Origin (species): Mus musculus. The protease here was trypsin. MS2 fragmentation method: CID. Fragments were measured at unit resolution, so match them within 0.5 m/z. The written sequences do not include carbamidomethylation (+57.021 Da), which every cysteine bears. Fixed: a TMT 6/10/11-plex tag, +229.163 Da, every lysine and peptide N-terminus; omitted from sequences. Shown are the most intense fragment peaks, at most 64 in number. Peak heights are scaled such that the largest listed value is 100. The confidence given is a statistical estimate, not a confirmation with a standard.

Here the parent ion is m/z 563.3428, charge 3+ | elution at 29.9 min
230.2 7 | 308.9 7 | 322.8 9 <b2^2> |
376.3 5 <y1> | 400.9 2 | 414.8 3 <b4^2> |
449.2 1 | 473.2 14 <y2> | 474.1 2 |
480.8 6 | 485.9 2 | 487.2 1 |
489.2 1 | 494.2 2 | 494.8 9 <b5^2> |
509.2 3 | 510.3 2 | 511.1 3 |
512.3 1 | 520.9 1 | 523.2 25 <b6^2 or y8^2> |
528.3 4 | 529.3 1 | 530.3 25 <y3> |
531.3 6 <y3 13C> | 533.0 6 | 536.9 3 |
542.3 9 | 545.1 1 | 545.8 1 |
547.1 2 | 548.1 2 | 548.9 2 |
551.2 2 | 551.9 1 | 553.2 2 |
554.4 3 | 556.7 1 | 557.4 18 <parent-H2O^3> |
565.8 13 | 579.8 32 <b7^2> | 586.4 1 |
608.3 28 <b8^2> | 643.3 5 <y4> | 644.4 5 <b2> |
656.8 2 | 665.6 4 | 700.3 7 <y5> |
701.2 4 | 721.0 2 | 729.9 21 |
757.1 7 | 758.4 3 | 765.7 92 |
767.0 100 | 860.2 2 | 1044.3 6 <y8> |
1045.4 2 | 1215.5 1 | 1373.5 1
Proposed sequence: GKPSCGLGPK
Confidence in the match: 0.99
Chemical formula: C66[13C]12H133N16[15N]3O19S
Precursor error: +0.4 ppm
Matched intensity: 37%
Backbone bonds with an ion: 7 of 9
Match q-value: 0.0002
Protein: DnaJ homolog subfamily C member 16 (Dnajc16, Q80TN4)
Protein's organism: Mus musculus